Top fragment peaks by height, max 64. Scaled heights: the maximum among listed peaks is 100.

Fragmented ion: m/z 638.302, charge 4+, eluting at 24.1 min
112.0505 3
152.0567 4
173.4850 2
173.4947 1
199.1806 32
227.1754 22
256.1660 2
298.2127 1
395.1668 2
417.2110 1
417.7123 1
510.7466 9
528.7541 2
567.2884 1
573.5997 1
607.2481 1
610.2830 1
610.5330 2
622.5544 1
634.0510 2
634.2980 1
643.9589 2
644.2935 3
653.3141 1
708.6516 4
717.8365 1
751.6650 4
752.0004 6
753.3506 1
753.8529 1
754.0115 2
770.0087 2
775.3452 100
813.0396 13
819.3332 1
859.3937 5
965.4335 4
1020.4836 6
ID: LLAEGHPDPDAELQRM[Oxidation]EQEAER, fairly high
Mods: oxidation on M16
Elemental formula: C105H168N32O40S
Theoretical neutral mass: 2549.1816 Da
Cleavages seen: 9 of 21
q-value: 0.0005
Source protein: RNA-binding protein 25 (RBM25, P49756)
Protein positions: 550-571
Protein's organism: Homo sapiens
Neutral mass: 2549.179 Da
Ion assignments:
775.3452	y20+++
199.1806	a2
227.1754	b2
813.0396	y21+++
752.0004	y19+++ iso1
859.3937	y14++
965.4335	y16++
708.6516	y18+++
751.6650	y19+++
644.2935	y16+++ iso1
395.1668	int(AEGH)
643.9589	y16+++
634.0510	parent-NH3++++
298.2127	b3
417.7123	b8++ iso1
417.2110	b8++
634.2980	parent-NH3++++ iso1
753.8529	y12++ iso1
653.3141	y10++
717.8365	y11++
753.3506	y12++

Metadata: The sample under study is from Homo sapiens. Experimental condition: strain: SH-SY5Y; material: conditioned culture medium (secretome); genotype: wild type; medium: serum-free RPMI. Peptides were generated by digestion with trypsin. For these measurements the instrument was Orbitrap Fusion and fragmentation was done by HCD.